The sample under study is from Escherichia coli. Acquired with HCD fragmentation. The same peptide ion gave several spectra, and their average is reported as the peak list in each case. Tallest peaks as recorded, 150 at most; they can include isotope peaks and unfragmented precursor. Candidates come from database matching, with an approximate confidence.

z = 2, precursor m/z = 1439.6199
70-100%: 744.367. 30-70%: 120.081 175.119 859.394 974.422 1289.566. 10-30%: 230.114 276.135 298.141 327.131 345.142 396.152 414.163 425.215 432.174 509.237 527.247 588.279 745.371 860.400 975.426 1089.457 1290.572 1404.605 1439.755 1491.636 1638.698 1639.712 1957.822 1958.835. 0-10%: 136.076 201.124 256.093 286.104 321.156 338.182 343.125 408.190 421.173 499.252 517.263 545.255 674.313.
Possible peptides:
* AGTDSLFQTGFDFSDSLDDDGVYSYR (confidence 99%)
Modified residues: none; Molecular formula: C126H176N30O48; Calculated mass: 2877.2253 Da; Explained intensity: 89%; Protein's organism: Escherichia coli; Order not shown by the fragments: A1-T3, F7-T9, G10-D12, S16-L17, G21-V22
Identified fragments: 120.081 [imm(F)], 136.076 [imm(Y)], 175.119 [y(1)], 201.124 [int(SL)], 230.114 [b(3)], 276.135 [int(FQ)], 321.156 [y(2)-NH3], 327.131 [b(4)-H2O], 338.182 [y(2)], 345.142 [b(4)], 408.190 [y(3)-NH3], 414.163 [b(5)-H2O], 421.173 [int(TGFD)], 425.215 [y(3)], 432.174 [b(5)], 517.263 [a(6)], 527.247 [b(6)-H2O], 545.255 [b(6)], 588.279 [y(4)], 674.313 [b(7)-H2O], 744.367 [y(6)], 745.371 [y(6) isotope], 859.394 [y(7)], 860.400 [y(7) isotope], 974.422 [y(8)], 975.426 [y(8) isotope], 1089.457 [y(9)], 1289.566 [y(11)], 1290.572 [y(11) isotope], 1404.605 [y(12)], 1491.636 [y(13)], 1638.698 [y(14)], 1639.712 [y(14) isotope], 1957.822 [y(17)], 1958.835 [y(17) isotope]